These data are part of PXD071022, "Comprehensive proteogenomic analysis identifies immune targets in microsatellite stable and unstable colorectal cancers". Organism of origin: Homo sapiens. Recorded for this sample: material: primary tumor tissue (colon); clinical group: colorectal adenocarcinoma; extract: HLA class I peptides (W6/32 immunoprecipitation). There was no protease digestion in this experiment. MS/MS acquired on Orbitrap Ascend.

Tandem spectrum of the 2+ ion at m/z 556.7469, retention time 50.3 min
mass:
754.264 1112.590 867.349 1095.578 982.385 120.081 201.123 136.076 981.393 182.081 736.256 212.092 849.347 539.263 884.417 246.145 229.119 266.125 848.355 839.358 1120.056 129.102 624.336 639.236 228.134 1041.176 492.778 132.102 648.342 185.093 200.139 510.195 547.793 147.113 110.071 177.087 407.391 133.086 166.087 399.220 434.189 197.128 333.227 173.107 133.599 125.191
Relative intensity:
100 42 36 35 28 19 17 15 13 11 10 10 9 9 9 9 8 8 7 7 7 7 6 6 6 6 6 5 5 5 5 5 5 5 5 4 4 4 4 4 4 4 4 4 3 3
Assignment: HQDEEDINI (prob. 0.99)
Modifications: none | Theoretical neutral mass: 1111.4782 Da | Precursor mass error: +1.0 ppm | Intensity explained: 41% | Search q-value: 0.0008 | Protein match: Transcription initiation factor TFIID subunit 7 (TAF7, Q15545) | Protein positions: 238-246
Fragment matches:
132.102	y1
246.145	y2
266.125	b2
510.195	b4
639.236	b5
754.264	b6
867.349	b7
981.393	b8
228.134	y2-H2O
229.119	y2-NH3
736.256	b6-H2O
839.358	a7
110.071	imm(H)